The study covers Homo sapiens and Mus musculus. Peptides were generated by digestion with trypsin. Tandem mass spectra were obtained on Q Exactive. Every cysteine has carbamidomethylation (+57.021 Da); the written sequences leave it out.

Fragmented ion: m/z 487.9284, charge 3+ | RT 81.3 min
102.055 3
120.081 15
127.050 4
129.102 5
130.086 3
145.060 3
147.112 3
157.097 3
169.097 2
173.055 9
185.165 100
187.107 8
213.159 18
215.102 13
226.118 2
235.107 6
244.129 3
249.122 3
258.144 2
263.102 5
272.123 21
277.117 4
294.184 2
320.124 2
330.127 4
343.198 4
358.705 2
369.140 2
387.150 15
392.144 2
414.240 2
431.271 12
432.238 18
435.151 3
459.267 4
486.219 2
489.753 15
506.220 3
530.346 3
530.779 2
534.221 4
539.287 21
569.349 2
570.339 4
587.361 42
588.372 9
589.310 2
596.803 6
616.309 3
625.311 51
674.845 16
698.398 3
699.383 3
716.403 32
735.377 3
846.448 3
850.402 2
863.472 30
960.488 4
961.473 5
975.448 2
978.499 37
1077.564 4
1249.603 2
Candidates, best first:
1. LVGDVDFEGVRQK (near certain)
Modified residues: none | Monoisotopic mass: 1460.7623 Da | Precursor error: +0.7 ppm | Explained intensity: 90% | Backbone bonds with an ion: 10 of 12 | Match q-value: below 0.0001 | From protein: Bifunctional methylenetetrahydrofolate dehydrogenase/cyclohydrolase, mitochondrial (MTHFD2, P13995) | Residues: 289-301 | Measured neutral mass: 1460.763 Da | Residues the ladder does not order: G9-V10, R11-Q12
Peak assignments:
102.055 3 imm E
120.081 15 imm F
127.050 4 ?
129.102 5 y1-H2O
130.086 3 y1-NH3
145.060 3 GD-CO internal
147.112 3 y1
157.097 3 VG internal
169.097 2 ?
173.055 9 GD internal
185.165 100 a2
187.107 8 DV-CO internal
213.159 18 b2
215.102 13 DV internal
226.118 2 ?
235.107 6 DF-CO internal
244.129 3 ?
249.122 3 FE-CO internal
258.144 2 y2-NH3
263.102 5 DF internal
272.123 21 VGD internal
277.117 4 FE internal
294.184 2 y5++
320.124 2 ?
330.127 4 DVD internal
343.198 4 ?
358.705 2 y6++
369.140 2 ?
387.150 15 GDVD internal
392.144 2 DFE internal
414.240 2 y3-NH3
431.271 12 y3
432.238 18 y7++
435.151 3 ?
459.267 4 ?
486.219 2 ?
489.753 15 y8++
506.220 3 ?
530.346 3 ?
530.779 2 y9-NH3++
534.221 4 ?
539.287 21 y9++
569.349 2 ?
570.339 4 y5-NH3
587.361 42 y5
588.372 9 ?
589.310 2 ?
596.803 6 y10++
616.309 3 y11-H2O++
625.311 51 y11++
674.845 16 y12++
698.398 3 y6-H2O
699.383 3 y6-NH3
716.403 32 y6
735.377 3 ?
846.448 3 y7-NH3
850.402 2 ?
863.472 30 y7
960.488 4 y8-H2O
961.473 5 y8-NH3
975.448 2 ?
978.499 37 y8
1077.564 4 y9
1249.603 2 ?